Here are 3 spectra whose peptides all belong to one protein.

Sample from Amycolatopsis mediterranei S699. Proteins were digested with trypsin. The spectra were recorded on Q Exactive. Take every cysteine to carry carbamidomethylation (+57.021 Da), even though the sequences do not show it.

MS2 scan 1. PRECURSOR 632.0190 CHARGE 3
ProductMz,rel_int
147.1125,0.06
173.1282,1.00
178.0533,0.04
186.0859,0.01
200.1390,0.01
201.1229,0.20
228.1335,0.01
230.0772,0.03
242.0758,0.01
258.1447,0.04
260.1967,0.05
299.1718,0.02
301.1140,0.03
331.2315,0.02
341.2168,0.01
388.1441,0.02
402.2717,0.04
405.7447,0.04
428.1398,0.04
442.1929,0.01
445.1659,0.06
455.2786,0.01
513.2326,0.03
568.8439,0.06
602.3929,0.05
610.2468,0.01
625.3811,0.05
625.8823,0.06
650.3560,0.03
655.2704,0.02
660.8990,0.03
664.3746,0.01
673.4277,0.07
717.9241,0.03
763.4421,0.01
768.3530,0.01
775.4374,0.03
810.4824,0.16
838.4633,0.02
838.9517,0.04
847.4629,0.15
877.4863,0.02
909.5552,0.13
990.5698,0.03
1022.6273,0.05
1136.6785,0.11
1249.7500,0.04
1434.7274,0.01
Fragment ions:
147.1125  y1 +K
260.1967  y2 +L
331.2315  y3 +A
402.2717  y4 +A
602.3929  y6 +TV
673.4277  y7 +A
810.4824  y8 +H
405.7447  y8^2+
909.5552  y9 +V
455.2786  y9^2+
1022.6273  y10 +I
1136.6785  y11 +N
568.8439  y11^2+
1249.7500  y12 +I
625.3811  y12^2+
660.8990  y13^2+ +A
717.9241  y14^2+ +N
775.4374  y15^2+ +D
847.4629  y17^2+ +GS
201.1229  b2 +SL
258.1447  b3 +G
838.4633  y17-18^2+
838.9517  y17-17^2+
442.1929  b5-18
173.1282  a2
186.0859  internal NA
200.1390  internal IN-28
228.1335  internal IN
230.0772  internal DN
299.1718  internal NAI
301.1140  internal DNA
341.2168  internal INI
388.1441  internal SDNA
625.8823  y12^2+ M+1
Proposed peptides: {"SLGSDNAINIVHATVAALK": 0.99}

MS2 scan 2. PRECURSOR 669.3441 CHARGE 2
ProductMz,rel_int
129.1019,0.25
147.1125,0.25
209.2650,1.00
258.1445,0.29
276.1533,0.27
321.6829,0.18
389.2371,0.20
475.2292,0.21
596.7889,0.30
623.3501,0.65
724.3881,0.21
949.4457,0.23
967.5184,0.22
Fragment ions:
147.1125  y1 +K
276.1533  y2 +E
389.2371  y3 +L
623.3501  y5 +PH
724.3881  y6 +T
967.5184  y8 +DK
949.4457  b10
475.2292  b10^2+
129.1019  y1-18
258.1445  y2-18
Proposed peptides: {"GGAGQDKTPHLEK": 0.99}

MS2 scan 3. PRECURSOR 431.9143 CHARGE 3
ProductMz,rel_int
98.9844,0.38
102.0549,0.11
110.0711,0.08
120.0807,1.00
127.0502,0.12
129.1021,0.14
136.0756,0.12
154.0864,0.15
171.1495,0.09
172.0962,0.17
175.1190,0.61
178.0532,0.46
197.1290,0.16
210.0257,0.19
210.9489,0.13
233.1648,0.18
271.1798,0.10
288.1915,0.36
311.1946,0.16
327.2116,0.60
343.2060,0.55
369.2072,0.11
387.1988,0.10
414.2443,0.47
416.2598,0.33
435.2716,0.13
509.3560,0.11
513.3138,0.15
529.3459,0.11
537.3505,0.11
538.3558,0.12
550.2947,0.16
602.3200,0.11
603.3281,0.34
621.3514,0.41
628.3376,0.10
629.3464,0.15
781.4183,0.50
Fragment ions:
175.1190  y1 +R
343.2060  y3 +PA
414.2443  y4 +A
513.3138  y5 +V
628.3376  y6 +D
327.2116  b3 +RGL
537.3505  b5 +PL
781.4183  b7 +ED
509.3560  a5
102.0549  imm E
Proposed peptides: {"RGLPLEDVAPAR": 0.99}

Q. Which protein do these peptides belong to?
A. Small ribosomal subunit protein uS5 (rpsE, A0A9R0NRB9).

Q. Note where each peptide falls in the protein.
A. GGAGQDKTPHLEK (39-51), SLGSDNAINIVHATVAALK (164-182), RGLPLEDVAPAR (194-205).

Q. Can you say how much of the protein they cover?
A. 20% of the protein: 44 of 215 residues.